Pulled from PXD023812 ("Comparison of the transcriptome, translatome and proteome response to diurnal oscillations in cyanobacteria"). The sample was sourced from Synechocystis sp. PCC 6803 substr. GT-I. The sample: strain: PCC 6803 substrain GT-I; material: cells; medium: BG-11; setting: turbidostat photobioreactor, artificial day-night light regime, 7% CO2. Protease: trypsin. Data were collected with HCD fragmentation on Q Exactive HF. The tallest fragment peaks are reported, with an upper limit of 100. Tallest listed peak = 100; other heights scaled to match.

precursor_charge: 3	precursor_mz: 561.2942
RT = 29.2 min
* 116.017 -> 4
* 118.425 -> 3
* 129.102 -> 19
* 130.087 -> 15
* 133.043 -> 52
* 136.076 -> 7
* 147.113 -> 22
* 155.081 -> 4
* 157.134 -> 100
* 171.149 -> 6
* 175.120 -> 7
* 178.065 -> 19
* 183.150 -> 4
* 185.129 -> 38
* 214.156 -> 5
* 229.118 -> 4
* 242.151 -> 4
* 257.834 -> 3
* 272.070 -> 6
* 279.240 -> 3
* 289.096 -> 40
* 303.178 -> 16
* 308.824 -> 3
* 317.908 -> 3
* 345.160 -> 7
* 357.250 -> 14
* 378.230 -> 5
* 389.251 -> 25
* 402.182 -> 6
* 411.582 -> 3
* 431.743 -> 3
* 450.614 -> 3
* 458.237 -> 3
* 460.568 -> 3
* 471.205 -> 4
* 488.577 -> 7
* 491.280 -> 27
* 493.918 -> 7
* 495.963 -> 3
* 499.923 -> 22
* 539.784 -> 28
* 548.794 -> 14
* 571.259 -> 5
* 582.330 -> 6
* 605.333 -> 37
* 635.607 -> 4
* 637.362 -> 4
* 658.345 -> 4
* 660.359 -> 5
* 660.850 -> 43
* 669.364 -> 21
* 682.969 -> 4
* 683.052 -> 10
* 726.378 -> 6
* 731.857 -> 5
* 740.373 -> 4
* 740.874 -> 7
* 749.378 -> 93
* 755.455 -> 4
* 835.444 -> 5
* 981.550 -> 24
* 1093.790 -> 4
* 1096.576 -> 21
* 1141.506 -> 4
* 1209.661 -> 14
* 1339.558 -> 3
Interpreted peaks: y1 +K 147.113 | y3 +PL 357.250 | y6 +NRQ 755.455 | y6++ 378.230 | y8 +PE 981.550 | y8++ 491.280 | y9 +S(fo) 1096.576 | y9++ 548.794 | y10 +L 1209.661 | y10++ 605.333 | y11++ +Q 669.364 | y12++ +C(cam) 749.378 | y12+++ 499.923 | b2 +AL 185.129 | b3 +C(cam) 345.160 | y1-H2O 129.102 | y1-NH3 130.087 | y9-H2O++ 539.784 | y11-H2O++ 660.359 | y11-NH3++ 660.850 | y12-H2O++ 740.373 | a2 157.134 | internal QL-CO 214.156 | internal LS(fo) 229.118 | internal QL 242.151 | internal C(cam)Q 289.096 | internal LC(cam)Q 402.182 | Imm-C(cam) 133.043 | y12-H2O++ isotope 740.874
Leading candidate: ALC(cam)QLS(fo)PENRQPLK - 0.90
PTMs: carbamidomethylation on C3 and formylation on S6
Elemental formula: C71H120N22O23S
Calculated monoisotopic mass: 1680.8617 Da
Intensity explained: 76%
Bond coverage: 8 of 13
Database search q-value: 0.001
Protein: Small ribosomal subunit protein uS9 (rpsI, P73293)
Location: 93-106
Protein's organism: Synechocystis sp.
Residues whose order the peaks leave open: A1-L2, P7-E8, N9-Q11, P12-L13